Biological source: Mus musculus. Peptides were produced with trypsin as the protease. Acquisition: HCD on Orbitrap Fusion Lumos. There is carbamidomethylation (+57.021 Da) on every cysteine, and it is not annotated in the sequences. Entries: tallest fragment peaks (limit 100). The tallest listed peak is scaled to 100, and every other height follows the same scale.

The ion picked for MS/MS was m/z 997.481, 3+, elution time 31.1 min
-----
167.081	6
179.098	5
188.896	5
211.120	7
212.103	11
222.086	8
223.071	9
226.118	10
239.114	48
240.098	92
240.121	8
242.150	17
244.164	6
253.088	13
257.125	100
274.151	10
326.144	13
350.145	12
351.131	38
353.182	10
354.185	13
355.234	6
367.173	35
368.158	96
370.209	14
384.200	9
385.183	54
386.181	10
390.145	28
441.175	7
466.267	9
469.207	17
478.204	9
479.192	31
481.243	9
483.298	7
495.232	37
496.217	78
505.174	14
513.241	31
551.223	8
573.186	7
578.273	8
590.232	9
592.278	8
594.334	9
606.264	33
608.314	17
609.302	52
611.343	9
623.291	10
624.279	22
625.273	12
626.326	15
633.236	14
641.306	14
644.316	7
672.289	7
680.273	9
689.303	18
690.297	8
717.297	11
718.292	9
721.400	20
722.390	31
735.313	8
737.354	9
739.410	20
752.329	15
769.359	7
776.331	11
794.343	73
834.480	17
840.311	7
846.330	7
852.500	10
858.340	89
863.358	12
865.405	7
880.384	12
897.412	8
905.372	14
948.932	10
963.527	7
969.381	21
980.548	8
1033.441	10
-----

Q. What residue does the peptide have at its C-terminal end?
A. S, serine.

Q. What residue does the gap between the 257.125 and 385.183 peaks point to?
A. The separation is 128.058, consistent with glutamine (Q) at residue mass 128.059.

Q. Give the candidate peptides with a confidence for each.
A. QQQQLLIQQQQQQQQQQPQQN(deam)HM(ox)S (very high, 98%)

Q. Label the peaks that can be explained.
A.
226.118  int QP
239.114  b2-H2O
240.098  b2-NH3
242.150  int QL
253.088  y2
257.125  b2
326.144  y3-CH4SO
355.234  int QLL
367.173  b3-H2O
368.158  b3-NH3
370.209  int QQL
385.183  b3
390.145  y3
441.175  y4-CH4SO
469.207  int PQQN(deam)
495.232  b4-H2O
496.217  b4-NH3
505.174  y4
513.241  b4
606.264  int PQQN(deam)H
608.314  b5-H2O
609.302  b5-NH3
626.326  b5
633.236  y5
721.400  b6-H2O
722.390  b6-NH3
739.410  b6
794.343  y7-CH4SO
834.480  b7-H2O
852.500  b7
858.340  y7
963.527  b8-NH3
969.381  y8-NH3
980.548  b8

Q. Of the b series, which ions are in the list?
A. b2, b3, b4, b5, b6, b7 and b8.

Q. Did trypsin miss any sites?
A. None.

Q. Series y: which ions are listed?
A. y2, y3, y4, y5 and y7.

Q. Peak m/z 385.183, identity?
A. The peak at m/z 385.183 comes from b3, that is, the first 3 residues (QQQ), charge 1+.